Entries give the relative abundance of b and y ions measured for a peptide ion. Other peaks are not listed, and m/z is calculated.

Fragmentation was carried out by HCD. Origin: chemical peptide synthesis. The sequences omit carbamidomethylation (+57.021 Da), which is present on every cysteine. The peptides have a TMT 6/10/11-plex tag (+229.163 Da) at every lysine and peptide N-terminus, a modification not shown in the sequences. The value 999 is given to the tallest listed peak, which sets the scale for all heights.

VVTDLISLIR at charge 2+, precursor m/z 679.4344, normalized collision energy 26
m=175.119 i=450 y(1)
m=288.203 i=30 y(2)
m=329.239 i=589 b(1)
m=401.287 i=30 y(3)
m=428.307 i=220 b(2)
m=488.319 i=60 y(4)
m=529.355 i=80 b(3)
m=601.403 i=50 y(5)
m=644.382 i=999 b(4)
m=714.487 i=959 y(6)
m=757.466 i=90 b(5)
m=829.514 i=60 y(7)
m=870.550 i=140 b(6)
m=930.562 i=230 y(8)
m=957.582 i=120 b(7)
m=1029.630 i=480 y(9)
m=1070.666 i=120 b(8)
m=1183.750 i=230 b(9)

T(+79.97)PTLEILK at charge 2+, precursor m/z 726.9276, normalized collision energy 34
m=376.276 i=320 y(1)
m=411.184 i=999 b(1)
m=489.360 i=240 y(2)
m=521.839 i=20 y(7)^2+
m=602.444 i=190 y(3)
m=722.369 i=10 b(4)
m=731.486 i=140 y(4)
m=844.570 i=80 y(5)
m=851.411 i=20 b(5)
m=945.618 i=40 y(6)
m=964.495 i=20 b(6)
m=1042.671 i=689 y(7)
m=1077.579 i=10 b(7)

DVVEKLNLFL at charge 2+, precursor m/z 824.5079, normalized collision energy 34
m=279.170 i=50 y(2)
m=345.197 i=260 b(1)
m=444.266 i=160 b(2)
m=515.321 i=180 b(5)^2+
m=543.334 i=130 b(3)
m=571.863 i=200 b(6)^2+
m=628.884 i=999 b(7)^2+
m=672.377 i=110 b(4)
m=685.426 i=709 b(8)^2+
m=758.961 i=380 b(9)^2+
m=976.639 i=50 y(6)
m=1029.635 i=30 b(5)
m=1105.682 i=60 y(7)
m=1204.750 i=50 y(8)
m=1256.761 i=20 b(7)
m=1303.819 i=30 y(9)

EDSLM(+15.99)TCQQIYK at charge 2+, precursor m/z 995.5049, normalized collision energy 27
m=359.213 i=250 b(1)
m=376.276 i=689 y(1)
m=474.240 i=999 b(2)
m=539.339 i=719 y(2)
m=561.272 i=210 b(3)
m=652.423 i=310 y(3)
m=674.356 i=280 b(4)
m=780.482 i=190 y(4)
m=821.391 i=220 b(5)
m=908.540 i=180 y(5)
m=922.439 i=160 b(6)
m=1068.571 i=200 y(6)
m=1082.470 i=100 b(7)
m=1169.619 i=260 y(7)
m=1210.528 i=90 b(8)
m=1316.654 i=110 y(8)
m=1338.587 i=90 b(9)
m=1451.671 i=140 b(10)
m=1516.770 i=210 y(10)
m=1614.734 i=120 b(11)

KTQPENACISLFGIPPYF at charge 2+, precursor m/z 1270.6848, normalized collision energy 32
m=329.150 i=40 y(2)
m=426.202 i=120 y(3)
m=523.255 i=999 y(4)
m=587.428 i=20 b(1)
m=750.916 i=110 b(9)^2+
m=794.432 i=230 b(10)^2+
m=816.534 i=60 b(3)
m=850.974 i=140 b(11)^2+
m=924.508 i=140 b(12)^2+
m=953.019 i=370 b(13)^2+
m=953.513 i=240 y(8)
m=1009.561 i=70 b(14)^2+
m=1042.630 i=20 b(5)
m=1156.673 i=10 b(6)
m=1387.740 i=20 b(8)
m=1500.824 i=20 b(9)
m=1905.030 i=10 b(13)

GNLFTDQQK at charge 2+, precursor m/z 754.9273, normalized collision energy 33
m=287.192 i=180 b(1)
m=376.276 i=519 y(1)
m=401.235 i=380 b(2)
m=504.334 i=220 y(2)
m=514.319 i=430 b(3)
m=632.393 i=999 y(3)
m=661.387 i=350 b(4)
m=747.420 i=230 y(4)
m=762.435 i=150 b(5)
m=848.468 i=310 y(5)
m=877.462 i=849 b(6)
m=995.536 i=230 y(6)
m=1005.520 i=120 b(7)
m=1108.620 i=70 y(7)
m=1133.579 i=120 b(8)
m=1222.663 i=50 y(8)

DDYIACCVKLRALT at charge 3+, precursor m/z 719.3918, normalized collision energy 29
m=120.066 i=46 y(1)
m=233.150 i=58 y(2)
m=345.197 i=441 b(1)
m=460.224 i=999 b(2)
m=460.288 i=93 y(4)
m=465.819 i=46 y(6)^2+
m=515.353 i=46 y(7)^2+
m=573.372 i=128 y(5)
m=595.368 i=81 y(8)^2+
m=623.287 i=360 b(3)
m=675.383 i=81 y(9)^2+
m=736.371 i=314 b(4)
m=767.444 i=105 y(11)^2+
m=792.402 i=244 b(9)^2+
m=807.409 i=232 b(5)
m=848.976 i=418 y(12)^2+
m=906.489 i=174 y(13)^2+
m=930.630 i=81 y(6)

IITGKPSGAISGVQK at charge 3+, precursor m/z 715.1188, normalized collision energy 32
m=343.254 i=589 b(1)
m=374.232 i=20 y(5)^2+
m=376.276 i=280 y(1)
m=456.338 i=280 b(2)
m=486.336 i=799 b(5)^2+
m=504.334 i=300 y(2)
m=557.386 i=140 b(3)
m=578.379 i=150 b(7)^2+
m=586.845 i=80 y(10)^2+
m=603.403 i=80 y(3)
m=606.889 i=170 b(8)^2+
m=614.407 i=60 b(4)
m=642.408 i=589 b(9)^2+
m=660.424 i=280 y(4)
m=698.950 i=549 b(10)^2+
m=742.466 i=300 b(11)^2+
m=747.456 i=639 y(5)
m=765.474 i=90 y(11)^2+
m=770.977 i=250 b(12)^2+
m=793.985 i=260 y(12)^2+
m=820.511 i=270 b(13)^2+
m=844.509 i=579 y(13)^2+
m=860.540 i=200 y(6)
m=884.540 i=220 b(14)^2+
m=901.051 i=999 y(14)^2+
m=931.577 i=80 y(7)
m=971.665 i=140 b(5)
m=988.599 i=110 y(8)
m=1075.631 i=50 y(9)
m=1172.684 i=609 y(10)
m=1283.809 i=30 b(9)
m=1483.925 i=20 b(11)
m=1640.015 i=30 b(13)

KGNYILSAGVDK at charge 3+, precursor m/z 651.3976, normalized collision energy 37
m=294.218 i=20 b(1)^2+
m=295.689 i=10 y(3)^2+
m=322.728 i=20 b(2)^2+
m=376.276 i=779 y(1)
m=379.750 i=360 b(3)^2+
m=461.282 i=999 b(4)^2+
m=491.303 i=380 y(2)
m=517.824 i=929 b(5)^2+
m=574.366 i=649 b(6)^2+
m=587.428 i=30 b(1)
m=590.371 i=110 y(3)
m=617.882 i=450 b(7)^2+
m=647.393 i=519 y(4)
m=653.400 i=110 b(8)^2+
m=681.911 i=200 b(9)^2+
m=718.430 i=290 y(5)
m=731.445 i=30 b(10)^2+
m=758.492 i=80 b(3)
m=805.462 i=619 y(6)
m=918.546 i=390 y(7)
m=921.556 i=130 b(4)
m=1031.630 i=70 y(8)
m=1034.640 i=100 b(5)
m=1147.724 i=70 b(6)
m=1234.756 i=30 b(7)
m=1362.815 i=30 b(9)
m=1365.758 i=10 y(11)
m=1576.910 i=10 b(11)

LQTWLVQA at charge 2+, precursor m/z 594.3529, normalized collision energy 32
m=159.095 i=110 immonium W
m=218.114 i=310 y(2)
m=317.182 i=70 y(3)
m=343.254 i=40 b(1)
m=471.313 i=50 b(2)
m=572.361 i=270 b(3)
m=758.440 i=569 b(4)
m=871.524 i=999 b(5)
m=970.592 i=480 b(6)

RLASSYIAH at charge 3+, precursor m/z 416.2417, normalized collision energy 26
m=156.077 i=799 y(1)
m=193.639 i=20 b(1)^2+
m=227.114 i=130 y(2)
m=340.198 i=10 y(3)
m=372.732 i=70 b(5)^2+
m=454.264 i=589 b(6)^2+
m=510.806 i=869 b(7)^2+
m=546.324 i=999 b(8)^2+
m=590.293 i=20 y(5)
m=677.325 i=10 y(6)
m=744.457 i=30 b(5)
m=907.520 i=260 b(6)
m=1020.604 i=60 b(7)